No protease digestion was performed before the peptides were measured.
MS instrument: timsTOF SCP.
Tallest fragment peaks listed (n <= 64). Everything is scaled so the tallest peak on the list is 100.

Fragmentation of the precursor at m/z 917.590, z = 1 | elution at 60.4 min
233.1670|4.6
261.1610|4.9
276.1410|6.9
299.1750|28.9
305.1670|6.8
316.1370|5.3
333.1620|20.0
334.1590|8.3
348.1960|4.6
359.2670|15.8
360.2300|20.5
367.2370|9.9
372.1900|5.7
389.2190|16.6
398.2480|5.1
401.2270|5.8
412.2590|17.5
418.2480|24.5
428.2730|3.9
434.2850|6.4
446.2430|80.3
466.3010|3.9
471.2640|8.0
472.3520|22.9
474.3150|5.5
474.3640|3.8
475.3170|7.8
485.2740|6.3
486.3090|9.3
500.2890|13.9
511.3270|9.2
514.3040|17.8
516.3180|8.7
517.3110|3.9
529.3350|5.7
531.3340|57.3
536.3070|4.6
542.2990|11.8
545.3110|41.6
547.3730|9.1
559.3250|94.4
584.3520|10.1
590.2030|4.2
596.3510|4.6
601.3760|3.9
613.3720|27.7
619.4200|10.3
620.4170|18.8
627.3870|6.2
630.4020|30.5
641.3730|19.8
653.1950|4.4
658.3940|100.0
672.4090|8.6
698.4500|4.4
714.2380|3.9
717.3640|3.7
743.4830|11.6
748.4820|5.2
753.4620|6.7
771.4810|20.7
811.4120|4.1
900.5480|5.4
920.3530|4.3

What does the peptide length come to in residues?
Residues: 8.

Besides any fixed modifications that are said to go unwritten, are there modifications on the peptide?
Nope.

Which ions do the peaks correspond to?
int. FL-CO = 233.1670, int. FL = 261.1610, int. QF = 276.1410, b3 = 299.1750, int. GQF = 333.1620, int. GQF isotope = 334.1590, y3 = 359.2670, int. FLV = 360.2300, int. QFL = 389.2190, a4 = 418.2480, b4 = 446.2430, y4 = 472.3520, a5 = 531.3340, b5-NH3 = 542.2990, b5 = 559.3250, y5 = 619.4200, a6 = 630.4020, b6-NH3 = 641.3730, b6 = 658.3940, a7 = 743.4830, b7-H2O = 753.4620, b7 = 771.4810

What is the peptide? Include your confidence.
LGQFLVLK, probability 99%

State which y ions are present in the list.
y3, y4 and y5.

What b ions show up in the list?
b3, b4, b5, b6 and b7.

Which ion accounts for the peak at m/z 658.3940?
The ion b6 accounts for m/z 658.3940: the first 6 residues (LGQFLV), charge 1+.